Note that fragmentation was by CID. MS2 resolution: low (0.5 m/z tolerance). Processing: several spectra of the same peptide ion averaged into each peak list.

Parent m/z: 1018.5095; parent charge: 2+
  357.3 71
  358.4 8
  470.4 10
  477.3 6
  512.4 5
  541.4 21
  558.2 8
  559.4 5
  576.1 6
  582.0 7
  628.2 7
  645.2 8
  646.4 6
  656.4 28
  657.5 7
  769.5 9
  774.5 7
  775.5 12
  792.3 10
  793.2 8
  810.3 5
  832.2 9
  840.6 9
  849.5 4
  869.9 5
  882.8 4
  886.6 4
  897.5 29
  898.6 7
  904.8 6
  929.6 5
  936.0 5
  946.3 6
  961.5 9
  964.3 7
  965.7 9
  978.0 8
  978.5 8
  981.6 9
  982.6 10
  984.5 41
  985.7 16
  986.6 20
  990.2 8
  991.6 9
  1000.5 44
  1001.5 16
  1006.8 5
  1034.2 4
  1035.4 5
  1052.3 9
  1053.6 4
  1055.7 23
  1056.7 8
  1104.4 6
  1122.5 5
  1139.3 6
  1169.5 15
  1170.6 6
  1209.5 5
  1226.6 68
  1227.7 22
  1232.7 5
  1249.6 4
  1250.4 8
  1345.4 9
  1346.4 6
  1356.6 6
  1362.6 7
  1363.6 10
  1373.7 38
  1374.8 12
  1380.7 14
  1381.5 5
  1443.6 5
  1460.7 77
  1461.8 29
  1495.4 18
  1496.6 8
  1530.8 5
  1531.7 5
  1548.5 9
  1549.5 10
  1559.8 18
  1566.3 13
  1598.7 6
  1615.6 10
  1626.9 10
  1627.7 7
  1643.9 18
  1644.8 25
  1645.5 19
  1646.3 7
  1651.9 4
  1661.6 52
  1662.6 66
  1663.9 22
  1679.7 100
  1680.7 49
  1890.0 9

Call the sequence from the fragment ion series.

For precursor m/z 1018.5095 and charge 2+: neutral mass 2035.004 Da.

Reading from the C-terminal end, the y series starts at water plus a proton (19.018):
y ion 357.3: +338.3 = a gap (residues unknown)
y ion 470.4: +113.1 = L/I
y ion 541.4: +71.0 = A
y ion 656.4: +115.0 = D
y ion 769.5: +113.1 = L/I
y ion 840.6: +71.1 = A
y ion 897.5: +56.9 = G
y ion 984.5: +87.0 = S
y ion 1055.7: +71.2 = A
y ion 1169.5: +113.8 = N
y ion 1226.6: +57.1 = G
y ion 1373.7: +147.1 = F
y ion 1460.7: +87.0 = S
y ion 1559.8: +99.1 = V
From: last y ion; to: whole peptide (MH+); difference: 476.2 = a gap (residues unknown)

b series, read from the N-terminus, beginning at a proton (1.007):
b ion 810.3: +809.3 = a gap (residues unknown)
b ion 1052.3: +242.0 = a mass that would fit E + L/I, or K/Q + N
b ion 1139.3: +87.0 = S
b ion 1380.7: +241.4 = a mass that would fit K/Q + L/I
b ion 1679.7: +299.0 = a mass that would fit L/I + W
b ion 1890.0: +210.3 = a mass that would fit L/I + P
Taking water and the last b ion from MH+ leaves 128.0 = K/Q

The steps fix [476.2 Da]VSFGNASGALDAL[210.3 Da](K/Q), where a mass stands for residues that they leave open. Any L could be I.

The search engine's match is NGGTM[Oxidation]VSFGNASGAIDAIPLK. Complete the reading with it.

The gap of 476.2 is NGGTM[Oxidation], calculated 476.169.
The gap of 210.3 is PL, calculated 210.137.
The whole peptide comes to 2035.004 Da, against 2035.004 measured.

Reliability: near certain, 99%
Explained peaks: 357.3: y3, 358.4: y3 iso1, 470.4: y4, 541.4: y5, 558.2: b6-H2O, 645.2: b7-H2O, 656.4: y6, 657.5: y6 iso1, 769.5: y7, 792.3: b8-H2O, 810.3: b8, 840.6: y8, 897.5: y9, 898.6: y9 iso1, 961.5: y20^2, 964.3: b10-NH3, 984.5: y10, 1035.4: b11-NH3, 1052.3: b11, 1055.7: y11, 1056.7: y11 iso1, 1122.5: b12-NH3, 1139.3: b12, 1169.5: y12, 1170.6: y12 iso1, 1226.6: y13, 1227.7: y13 iso1, 1249.6: b14-H2O, 1250.4: b14-NH3, 1356.6: y14-NH3, 1362.6: b15-H2O, 1363.6: b15-NH3, 1373.7: y14, 1374.8: y14 iso1, 1380.7: b15, 1381.5: b15 iso1, 1460.7: y15, 1461.8: y15 iso1, 1559.8: y16, 1679.7: b18, 1680.7: b18 iso1, 1890.0: b20